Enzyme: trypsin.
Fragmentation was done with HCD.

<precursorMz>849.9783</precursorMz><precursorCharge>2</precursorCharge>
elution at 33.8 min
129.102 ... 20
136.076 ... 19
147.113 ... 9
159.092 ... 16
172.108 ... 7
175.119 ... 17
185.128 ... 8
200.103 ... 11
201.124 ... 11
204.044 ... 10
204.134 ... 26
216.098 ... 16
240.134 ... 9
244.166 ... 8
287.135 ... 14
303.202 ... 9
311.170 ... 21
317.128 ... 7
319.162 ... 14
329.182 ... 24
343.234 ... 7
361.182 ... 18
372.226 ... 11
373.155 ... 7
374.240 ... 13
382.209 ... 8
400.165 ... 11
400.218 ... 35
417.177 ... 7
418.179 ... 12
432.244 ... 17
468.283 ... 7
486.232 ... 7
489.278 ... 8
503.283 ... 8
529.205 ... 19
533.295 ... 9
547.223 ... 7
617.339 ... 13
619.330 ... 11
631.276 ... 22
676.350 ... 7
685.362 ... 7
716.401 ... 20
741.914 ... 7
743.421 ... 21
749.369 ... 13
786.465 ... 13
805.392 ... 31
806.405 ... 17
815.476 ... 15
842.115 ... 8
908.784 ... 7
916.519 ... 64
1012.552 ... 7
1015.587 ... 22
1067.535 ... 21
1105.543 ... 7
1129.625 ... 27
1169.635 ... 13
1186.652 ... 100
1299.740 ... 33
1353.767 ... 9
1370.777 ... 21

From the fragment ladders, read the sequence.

Neutral precursor mass: 1697.942 Da, from m/z 849.9783 at charge 2+.

y ladder, starting at 19.018 for water plus a proton, read from the C-terminus:
y1 175.119: +156.101 = R
y? 361.182: +186.063 = possibly W, or A + D, or E + G
y? 489.278: +128.096 = K
y? 617.339: +128.061 = Q
y? 716.401: +99.062 = V
y? 815.476: +99.075 = V
y? 916.519: +101.043 = T
y? 1015.587: +99.068 = V
y? 1129.625: +114.038 = N
y? 1186.652: +57.027 = G
y? 1299.740: +113.088 = L/I
y? 1370.777: +71.037 = A
Spacing between the final y ion and MH+: 328.17 = an open gap

Here is the b series, read from the N-terminus and starting from a proton (1.007):
b2 201.124: +200.117 = possibly L/I + S, or T + V
b3 329.182: +128.058 = Q
b4 400.218: +71.036 = A

What the steps support is [200.117]QALGNVTVVQK[186.063]R; they leave the rest open. L stands for leucine or isoleucine, which have the same mass.

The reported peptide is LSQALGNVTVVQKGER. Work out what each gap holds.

200.117 Da is LS, whose residues add up to 200.116.
186.063 Da is GE, whose residues add up to 186.064.
The whole peptide comes to 1697.942 Da, against 1697.942 measured.

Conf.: 99%
Fragment ions:
m/z 172.108: internal QA-CO
m/z 175.119: y1
m/z 185.128: internal AL
m/z 200.103: internal QA
m/z 201.124: b2
m/z 216.098: internal SQ
m/z 287.135: y2-NH3
m/z 311.170: b3-H2O
m/z 329.182: b3
m/z 361.182: y3
m/z 372.226: a4
m/z 382.209: b4-H2O
m/z 400.218: b4
m/z 489.278: y4
m/z 617.339: y5
m/z 716.401: y6
m/z 815.476: y7
m/z 916.519: y8
m/z 1015.587: y9
m/z 1129.625: y10
m/z 1169.635: y11-NH3
m/z 1186.652: y11
m/z 1299.740: y12
m/z 1370.777: y13